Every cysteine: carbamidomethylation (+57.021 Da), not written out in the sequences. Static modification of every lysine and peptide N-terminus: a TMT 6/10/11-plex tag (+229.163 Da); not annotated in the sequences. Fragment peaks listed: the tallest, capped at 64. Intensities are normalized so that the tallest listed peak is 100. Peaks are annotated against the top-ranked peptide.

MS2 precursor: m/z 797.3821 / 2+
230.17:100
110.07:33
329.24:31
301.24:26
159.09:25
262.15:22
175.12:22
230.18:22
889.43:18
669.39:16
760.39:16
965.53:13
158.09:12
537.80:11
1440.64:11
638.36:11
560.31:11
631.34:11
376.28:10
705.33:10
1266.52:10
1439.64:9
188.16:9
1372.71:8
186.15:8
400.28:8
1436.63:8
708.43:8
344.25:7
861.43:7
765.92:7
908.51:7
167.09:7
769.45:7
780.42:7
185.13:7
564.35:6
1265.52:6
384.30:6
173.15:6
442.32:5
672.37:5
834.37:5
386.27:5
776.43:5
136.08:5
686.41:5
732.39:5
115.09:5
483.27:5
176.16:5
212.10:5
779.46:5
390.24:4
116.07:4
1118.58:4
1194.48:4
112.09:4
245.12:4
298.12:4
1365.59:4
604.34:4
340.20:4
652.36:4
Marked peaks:
imm(R-17) 112.09
y1-17 158.09
imm(W) 159.09
y1 175.12
cleaved tag 230.17
y2-17 245.12
y2 262.15
a1 301.24
b1 329.24
b2 400.28
b3 560.31
b4 631.34
y5 705.33
a5 732.39
b5 760.39
y6 834.37
a6 861.43
b6 889.43
y9 1194.48
y10 1265.52
First choice: VACAEEWQESR
Est. probability: 0.99
Other contenders: n/a
Mods: only the fixed ones; Chemical formula: C64[13C]4H105N18[15N]O23S; Calculated mass: 1592.7456 Da; Mass error: +2.5 ppm; Share of listed intensity explained: 50%; Bond coverage: 8 of 10; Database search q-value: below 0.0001; Protein match: TIP41-like protein (TIPRL, O75663); Protein positions: 85-95; Species: Homo sapiens; Precursor neutral mass: 1592.750 Da; Stretches of unproven order: W7-E9

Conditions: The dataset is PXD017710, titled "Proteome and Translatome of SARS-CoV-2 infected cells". Sample source (organism): Homo sapiens. The enzyme used for digestion was trypsin. Spectra were recorded on Q Exactive HF using HCD fragmentation.